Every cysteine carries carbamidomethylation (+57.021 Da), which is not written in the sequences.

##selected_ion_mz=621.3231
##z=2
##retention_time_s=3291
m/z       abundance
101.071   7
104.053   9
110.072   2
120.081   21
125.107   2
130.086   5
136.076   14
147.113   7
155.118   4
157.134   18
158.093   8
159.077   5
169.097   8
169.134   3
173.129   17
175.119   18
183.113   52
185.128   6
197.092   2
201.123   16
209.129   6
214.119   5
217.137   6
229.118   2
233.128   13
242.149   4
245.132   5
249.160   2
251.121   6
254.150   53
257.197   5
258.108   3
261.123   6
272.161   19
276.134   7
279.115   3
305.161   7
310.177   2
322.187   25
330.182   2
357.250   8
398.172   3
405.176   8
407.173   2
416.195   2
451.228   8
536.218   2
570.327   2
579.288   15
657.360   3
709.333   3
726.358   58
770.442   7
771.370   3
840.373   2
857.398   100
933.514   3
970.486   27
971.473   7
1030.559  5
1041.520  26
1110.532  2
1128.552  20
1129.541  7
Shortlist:
#1 LSAIMFQEFR	secure
Molecular formula: C57H88N14O15S; Precursor mass error: +3.4 ppm; Explained intensity: 80%; Bonds covered: 9 of 9; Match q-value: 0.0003; From protein: Uncharacterized protein (TPE_1910, S6A8T4); Observed mass: 1240.632 Da; Residues the ladder does not order: none
Fragment assignments: 857.398 y6 | 726.358 y5 | 254.150 b3-H2O | 183.113 b2-H2O | 970.486 y7 | 1041.520 y8 | 322.187 y2 | 120.081 immonium F | 1128.552 y9 | 272.161 b3 | 157.134 int(AI-CO) | 175.119 y1 | 173.129 a2 | 201.123 b2 | 579.288 y4 | 104.053 immonium M | 158.093 y1-NH3 | 451.228 y3 | 405.176 int(FQE) | 276.134 int(FQ) | 305.161 y2-NH3 | 101.071 immonium Q | 217.137 int(IM-CO) | 185.128 int(AI) | 251.121 int(MF-CO) | 245.132 int(IM) | 159.077 int(SA) | 709.333 y5-NH3 | 258.108 int(QE) | 279.115 int(MF) | 1110.532 y9-H2O | 840.373 y6-NH3 | 407.173 int(MFQ) | 536.218 int(MFQE)

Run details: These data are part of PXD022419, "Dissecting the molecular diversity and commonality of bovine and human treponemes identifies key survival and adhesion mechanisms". Recorded for this sample: organism: Treponema pedis; material: cell pellet. The protease used was trypsin. The spectra were recorded on Q Exactive.